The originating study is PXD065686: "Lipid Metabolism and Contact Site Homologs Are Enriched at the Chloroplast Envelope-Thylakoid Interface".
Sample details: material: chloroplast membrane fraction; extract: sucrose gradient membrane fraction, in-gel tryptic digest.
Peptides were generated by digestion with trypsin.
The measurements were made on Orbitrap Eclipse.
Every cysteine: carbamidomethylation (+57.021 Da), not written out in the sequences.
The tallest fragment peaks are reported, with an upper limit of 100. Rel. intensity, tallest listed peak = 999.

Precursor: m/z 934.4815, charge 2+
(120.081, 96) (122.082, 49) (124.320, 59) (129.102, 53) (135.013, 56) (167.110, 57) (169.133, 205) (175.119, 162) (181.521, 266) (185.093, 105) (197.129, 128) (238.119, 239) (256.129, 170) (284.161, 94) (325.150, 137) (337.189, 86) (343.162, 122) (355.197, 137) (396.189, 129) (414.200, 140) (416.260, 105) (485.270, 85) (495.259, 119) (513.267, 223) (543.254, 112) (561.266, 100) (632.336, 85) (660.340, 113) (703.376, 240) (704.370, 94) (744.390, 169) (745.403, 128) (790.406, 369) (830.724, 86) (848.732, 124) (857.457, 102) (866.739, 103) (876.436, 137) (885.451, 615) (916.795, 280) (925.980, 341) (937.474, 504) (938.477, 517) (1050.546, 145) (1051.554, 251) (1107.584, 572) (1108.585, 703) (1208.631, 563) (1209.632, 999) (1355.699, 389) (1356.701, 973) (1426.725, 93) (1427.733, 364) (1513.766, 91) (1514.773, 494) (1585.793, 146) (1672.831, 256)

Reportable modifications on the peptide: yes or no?
Modifications to report: none.

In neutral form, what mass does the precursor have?
With 1.00728 as the proton mass, (m/z − 1.00728) × 2 = 1866.948 Da.

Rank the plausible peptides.
VPSASAFTGLFSGTEVAAR
Estimated probability: 0.99

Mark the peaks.
120.081: imm. F
169.133: a2
175.119: y1
197.129: b2
238.119: internal PSA-H2O
256.129: internal PSA
284.161: b3
337.189: b4-H2O
343.162: internal PSAS
355.197: b4
414.200: internal PSASA
416.260: y4
485.270: a6
495.259: b6-H2O
513.267: b6
561.266: internal PSASAF
660.340: b7
703.376: y7
790.406: y8
876.436: y18-NH3²⁺
925.980: parent-NH3²⁺
937.474: y9
938.477: y9 M+1
1107.584: y11
1108.585: y11 M+1
1208.631: y12
1355.699: y13
1426.725: y14
1513.766: y15